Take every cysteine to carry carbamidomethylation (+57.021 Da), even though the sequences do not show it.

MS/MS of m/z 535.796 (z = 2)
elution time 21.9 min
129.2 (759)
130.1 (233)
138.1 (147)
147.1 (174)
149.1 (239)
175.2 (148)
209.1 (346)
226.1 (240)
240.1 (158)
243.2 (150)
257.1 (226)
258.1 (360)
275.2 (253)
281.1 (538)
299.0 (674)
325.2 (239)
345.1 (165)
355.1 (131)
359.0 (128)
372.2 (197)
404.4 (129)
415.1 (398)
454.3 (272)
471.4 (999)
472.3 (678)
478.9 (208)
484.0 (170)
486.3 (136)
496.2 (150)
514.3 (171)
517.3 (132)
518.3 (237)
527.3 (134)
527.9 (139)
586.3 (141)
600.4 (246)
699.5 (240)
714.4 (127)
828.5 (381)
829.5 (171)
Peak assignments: {"129.2": "y1-H2O+", "258.1": "b2+", "275.2": "y3+", "699.5": "b6+", "257.1": "y3-H2O+", "372.2": "y4+", "147.1": "y1+", "240.1": "b2-H2O+", "714.4": "y7+"}
Best candidate: QEVIQTPAGK, 85%; else VGGGEEAVPKK, 10%
Different peptides fit this precursor.
Molecular formula: C46H79N13O16; Monoisotopic mass: 1069.5768 Da; Explained intensity: 23%; Bond coverage: 5 of 9; Protein's organism: Mus musculus; Measured neutral mass: 1069.577 Da

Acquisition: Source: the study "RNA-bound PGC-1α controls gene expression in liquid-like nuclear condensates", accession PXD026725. The biological source of the sample is Mus musculus. Enzymatic digestion was performed using trypsin. Expect fragment mass errors of up to 0.5 m/z.